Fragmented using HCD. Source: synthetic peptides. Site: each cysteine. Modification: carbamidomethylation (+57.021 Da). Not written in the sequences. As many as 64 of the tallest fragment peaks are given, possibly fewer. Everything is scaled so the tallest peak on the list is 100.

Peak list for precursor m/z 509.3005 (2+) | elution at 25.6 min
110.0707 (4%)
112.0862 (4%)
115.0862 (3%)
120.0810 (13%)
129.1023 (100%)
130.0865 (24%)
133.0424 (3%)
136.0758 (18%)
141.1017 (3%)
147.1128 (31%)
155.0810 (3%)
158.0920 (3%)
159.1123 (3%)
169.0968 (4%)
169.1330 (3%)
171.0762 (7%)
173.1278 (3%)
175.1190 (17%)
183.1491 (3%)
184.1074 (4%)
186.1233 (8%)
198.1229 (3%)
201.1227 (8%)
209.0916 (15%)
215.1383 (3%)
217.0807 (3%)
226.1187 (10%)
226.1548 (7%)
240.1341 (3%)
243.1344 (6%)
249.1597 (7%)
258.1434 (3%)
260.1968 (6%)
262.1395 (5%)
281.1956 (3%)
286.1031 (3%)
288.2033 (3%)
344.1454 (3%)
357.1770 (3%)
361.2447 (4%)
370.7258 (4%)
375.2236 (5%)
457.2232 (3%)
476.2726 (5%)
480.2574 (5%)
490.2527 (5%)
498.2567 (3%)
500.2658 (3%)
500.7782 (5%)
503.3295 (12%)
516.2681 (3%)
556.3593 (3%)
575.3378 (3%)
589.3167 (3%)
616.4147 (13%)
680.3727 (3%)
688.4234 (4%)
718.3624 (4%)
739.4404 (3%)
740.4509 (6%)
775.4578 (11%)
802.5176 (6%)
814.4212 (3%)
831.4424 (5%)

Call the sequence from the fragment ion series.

Precursor m/z 509.3005, charge 2+, neutral mass 1016.586 Da.

y ladder from the C-terminus, baseline water + proton = 19.018:
y1 147.1128: +128.0950 = K
y2 260.1968: +113.0840 = L/I
y3 361.2447: +101.0479 = T
y4 476.2726: +115.0279 = D
y5 575.3378: +99.0652 = V
y6 688.4234: +113.0856 = L/I
y7 775.4578: +87.0344 = S
The whole peptide (MH+) lies 242.14 above the last y ion, matching possibly E + L/I, or K + N

That gives {242.14}SLVDTLK; these steps do not settle the rest. L stands for leucine or isoleucine, which have the same mass.

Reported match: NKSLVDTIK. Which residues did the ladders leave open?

242.14 = NK (calculated 242.138)
The whole peptide comes to 1016.587 Da, against 1016.586 measured.

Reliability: very strong
Matched peaks: 129.10 -> y1-H2O, 130.09 -> y1-NH3, 147.11 -> y1, 226.12 -> b2-NH3, 260.20 -> y2, 361.24 -> y3, 476.27 -> y4, 575.34 -> y5, 688.42 -> y6, 775.46 -> y7